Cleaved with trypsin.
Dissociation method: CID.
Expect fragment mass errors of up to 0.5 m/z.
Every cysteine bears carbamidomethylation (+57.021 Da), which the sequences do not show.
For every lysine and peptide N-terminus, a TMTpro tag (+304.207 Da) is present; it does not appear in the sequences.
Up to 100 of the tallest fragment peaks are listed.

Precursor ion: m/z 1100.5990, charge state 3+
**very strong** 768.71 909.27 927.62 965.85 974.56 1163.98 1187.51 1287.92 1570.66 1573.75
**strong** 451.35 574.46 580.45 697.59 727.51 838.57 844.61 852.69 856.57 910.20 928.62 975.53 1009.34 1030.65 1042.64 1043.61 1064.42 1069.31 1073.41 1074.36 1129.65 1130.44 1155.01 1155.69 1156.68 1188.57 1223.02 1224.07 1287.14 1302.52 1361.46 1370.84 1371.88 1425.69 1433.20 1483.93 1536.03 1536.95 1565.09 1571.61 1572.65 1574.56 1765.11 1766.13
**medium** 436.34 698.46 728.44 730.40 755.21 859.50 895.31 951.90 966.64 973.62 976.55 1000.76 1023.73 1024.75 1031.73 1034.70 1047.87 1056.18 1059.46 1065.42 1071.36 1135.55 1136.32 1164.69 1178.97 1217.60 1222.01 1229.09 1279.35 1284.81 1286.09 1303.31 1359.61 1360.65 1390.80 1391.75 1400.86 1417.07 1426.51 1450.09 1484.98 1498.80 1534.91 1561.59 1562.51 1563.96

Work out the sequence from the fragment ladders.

The precursor at m/z 1100.5990 with charge 3+ has a neutral mass of 3298.775 Da.

y series, C-terminal residue first, counted from water plus a proton (19.018):
y1 451.35: +432.33 = K(+304.21)
y2 580.45: +129.10 = E
y3 727.51: +147.06 = F
y4 856.57: +129.06 = E
y5 927.62: +71.05 = A
y6 1042.64: +115.02 = D
y7 1155.69: +113.05 = L/I
y9 1370.84: +215.15 = a gap that fits N + T, or Q + S (order open)
y10 1483.93: +113.09 = L/I
y(n) 1765.11: +281.18 = a stretch that the mass alone does not identify
What is left from the last y ion to MH+: 1534.67 = a stretch that the mass alone does not identify

b ions: N-terminus first, starting mass one proton (1.007):
b1 436.34: +435.33 = M with the terminal +304.21
b3 730.40: +294.06 = a gap that fits F + F, or F + M(+15.99), or M + Y, or M(+15.99) + M(+15.99) (order open)
b4 859.50: +129.10 = E
b5 974.56: +115.06 = D
b7 1536.03: +561.47 = a gap that fits E + K(+304.21) (order open)

These singly charged ions give only part of the sequence: M[294.06]ED[561.47][281.18]L[215.15]LDAEFEK. Leu and Ile weigh the same, so both are written L.

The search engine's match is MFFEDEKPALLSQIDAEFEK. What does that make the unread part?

294.06 Da is FF, whose residues add up to 294.137.
561.47 Da is EK(+304.21), whose residues add up to 561.345.
281.18 Da is PAL, whose residues add up to 281.174.
215.15 Da is SQ, whose residues add up to 215.091.
Whole peptide: calculated 3298.762 Da, measured 3298.775.

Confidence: very strong, 99%
Fragment ions: y1 (451.35), y2 (580.45), y3 (727.51), y4 (856.57), y5 (927.62), y6 (1042.64), y7 (1155.69), y9 (1370.84), y10 (1483.93), y13 (1765.11), y15^2 (1163.98), y17^2 (1286.09), y18^2 (1359.61), y19^2 (1433.20), b1 (436.34), b3 (730.40), b4 (859.50), b5 (974.56), b7 (1536.03), b7^2 (768.71), b9^2 (852.69), b10^2 (909.27), b11^2 (965.85), b12^2 (1009.34), b13^2 (1073.41), b14^2 (1129.65), b15^2 (1187.51), b16^2 (1223.02), b19^2 (1425.69), y4-H2O (838.57), y3 isotope (728.44), y5 isotope (928.62), b5 isotope (975.53), y6 isotope (1043.61), y7 isotope (1156.68), y9 isotope (1371.88), y10 isotope (1484.98), b7 isotope (1536.95), y13 isotope (1766.13)